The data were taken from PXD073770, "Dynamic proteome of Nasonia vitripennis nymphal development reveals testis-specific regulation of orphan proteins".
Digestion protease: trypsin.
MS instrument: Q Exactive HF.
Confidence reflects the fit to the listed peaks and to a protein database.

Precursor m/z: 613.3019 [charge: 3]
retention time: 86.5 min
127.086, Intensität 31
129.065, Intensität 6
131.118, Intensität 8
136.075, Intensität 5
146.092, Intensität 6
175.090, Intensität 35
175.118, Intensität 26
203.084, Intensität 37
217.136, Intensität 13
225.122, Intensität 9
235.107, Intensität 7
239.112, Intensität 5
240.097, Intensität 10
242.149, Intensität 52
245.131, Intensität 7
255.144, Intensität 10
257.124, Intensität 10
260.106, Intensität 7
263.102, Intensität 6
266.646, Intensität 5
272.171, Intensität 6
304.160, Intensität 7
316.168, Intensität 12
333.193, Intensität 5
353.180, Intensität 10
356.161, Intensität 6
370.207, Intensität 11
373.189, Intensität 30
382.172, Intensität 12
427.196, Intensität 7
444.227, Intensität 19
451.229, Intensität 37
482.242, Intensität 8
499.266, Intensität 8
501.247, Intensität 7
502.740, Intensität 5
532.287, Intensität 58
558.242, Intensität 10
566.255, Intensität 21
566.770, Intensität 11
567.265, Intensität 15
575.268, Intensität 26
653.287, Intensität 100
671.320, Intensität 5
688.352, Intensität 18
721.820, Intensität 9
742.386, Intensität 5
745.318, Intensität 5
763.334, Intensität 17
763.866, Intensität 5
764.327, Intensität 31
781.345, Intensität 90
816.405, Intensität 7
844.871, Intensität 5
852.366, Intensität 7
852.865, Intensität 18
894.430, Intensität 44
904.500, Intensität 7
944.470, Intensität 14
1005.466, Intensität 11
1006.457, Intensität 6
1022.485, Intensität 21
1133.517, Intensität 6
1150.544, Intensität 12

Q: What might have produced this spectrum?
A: AMLQMIQQLQSDFER - 99%

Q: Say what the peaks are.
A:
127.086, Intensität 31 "unknown"
129.065, Intensität 6 "unknown"
131.118, Intensität 8 "unknown"
136.075, Intensität 5 "unknown"
146.092, Intensität 6 "unknown"
175.090, Intensität 35 "a2"
175.118, Intensität 26 "y1"
203.084, Intensität 37 "b2"
217.136, Intensität 13 "internal ML-CO"
225.122, Intensität 9 "unknown"
235.107, Intensität 7 "internal DF-CO"
239.112, Intensität 5 "unknown"
240.097, Intensität 10 "unknown"
242.149, Intensität 52 "internal LQ"
245.131, Intensität 7 "internal ML"
255.144, Intensität 10 "unknown"
257.124, Intensität 10 "internal QQ"
260.106, Intensität 7 "internal QM"
263.102, Intensität 6 "internal DF"
266.646, Intensität 5 "unknown"
272.171, Intensität 6 "unknown"
304.160, Intensität 7 "y2"
316.168, Intensität 12 "b3"
333.193, Intensität 5 "unknown"
353.180, Intensität 10 "unknown"
356.161, Intensität 6 "unknown"
370.207, Intensität 11 "internal IQQ"
373.189, Intensität 30 "internal MLQ"
382.172, Intensität 12 "y6-H2O++"
427.196, Intensität 7 "b4-NH3"
444.227, Intensität 19 "b4"
451.229, Intensität 37 "y3"
482.242, Intensität 8 "unknown"
499.266, Intensität 8 "unknown"
501.247, Intensität 7 "internal QMIQ"
502.740, Intensität 5 "y8-H2O++"
532.287, Intensität 58 "unknown"
558.242, Intensität 10 "b5-NH3"
566.255, Intensität 21 "y4"
566.770, Intensität 11 "y9-H2O++"
567.265, Intensität 15 "y9-NH3++"
575.268, Intensität 26 "b5"
653.287, Intensität 100 "y5"
671.320, Intensität 5 "b6-NH3"
688.352, Intensität 18 "b6"
721.820, Intensität 9 "unknown"
742.386, Intensität 5 "unknown"
745.318, Intensität 5 "unknown"
763.334, Intensität 17 "y6-H2O"
763.866, Intensität 5 "unknown"
764.327, Intensität 31 "unknown"
781.345, Intensität 90 "y6"
816.405, Intensität 7 "b7"
844.871, Intensität 5 "unknown"
852.366, Intensität 7 "unknown"
852.865, Intensität 18 "unknown"
894.430, Intensität 44 "y7"
904.500, Intensität 7 "unknown"
944.470, Intensität 14 "b8"
1005.466, Intensität 11 "y8-NH3"
1006.457, Intensität 6 "unknown"
1022.485, Intensität 21 "y8"
1133.517, Intensität 6 "y9-NH3"
1150.544, Intensität 12 "y9"

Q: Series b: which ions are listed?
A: b2, b3, b4, b5, b6, b7 and b8.

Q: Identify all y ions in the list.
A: y1, y2, y3, y4, y5, y6, y7, y8 and y9.

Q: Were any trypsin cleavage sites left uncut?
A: Count: 0.